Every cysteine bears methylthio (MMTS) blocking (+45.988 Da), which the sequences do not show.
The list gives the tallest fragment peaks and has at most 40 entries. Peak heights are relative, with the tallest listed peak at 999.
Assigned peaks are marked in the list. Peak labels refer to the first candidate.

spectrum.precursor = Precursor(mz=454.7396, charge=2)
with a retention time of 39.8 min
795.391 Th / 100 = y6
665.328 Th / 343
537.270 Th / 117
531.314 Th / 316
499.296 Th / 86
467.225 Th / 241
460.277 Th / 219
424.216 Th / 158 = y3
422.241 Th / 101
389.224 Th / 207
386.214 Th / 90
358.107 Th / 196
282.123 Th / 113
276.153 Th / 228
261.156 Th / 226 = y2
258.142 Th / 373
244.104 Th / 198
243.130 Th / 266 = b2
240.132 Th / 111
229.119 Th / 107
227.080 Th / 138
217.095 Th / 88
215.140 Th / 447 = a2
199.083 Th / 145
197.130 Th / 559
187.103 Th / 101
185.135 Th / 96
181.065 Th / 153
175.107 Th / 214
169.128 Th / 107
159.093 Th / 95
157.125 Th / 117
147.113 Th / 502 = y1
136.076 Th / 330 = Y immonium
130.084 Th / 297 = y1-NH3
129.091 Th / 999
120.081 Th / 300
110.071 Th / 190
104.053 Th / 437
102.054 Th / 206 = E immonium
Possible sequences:
1. LEELYNK [fairly confident]
PTMs: none
Molecular formula: C41H65N9O14
Theoretical neutral mass: 907.4651 Da
Mass error: -0.5 ppm
Share of listed intensity explained: 27%
Protein's organism: Gallus gallus
Measured neutral mass: 907.465 Da
Order not fixed by the main ion series: E3-L4

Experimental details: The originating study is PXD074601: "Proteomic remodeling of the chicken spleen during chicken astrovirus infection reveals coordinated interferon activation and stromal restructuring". Sample: Gallus gallus. The study asks how chicken astrovirus infection, linked to white chick syndrome, changes the spleen proteome. Twenty-one-day-old specific-pathogen-free White Leghorn chickens were orally infected with the virus or given PBS, and spleens taken 4 days later were compared by label-free quantitative proteomics and integrated with earlier RNA-seq data. Sample conditions: strain: specific-pathogen-free White Leghorn; material: spleen; time: 4 days post-infection. Digest: trypsin. Measured on Q Exactive.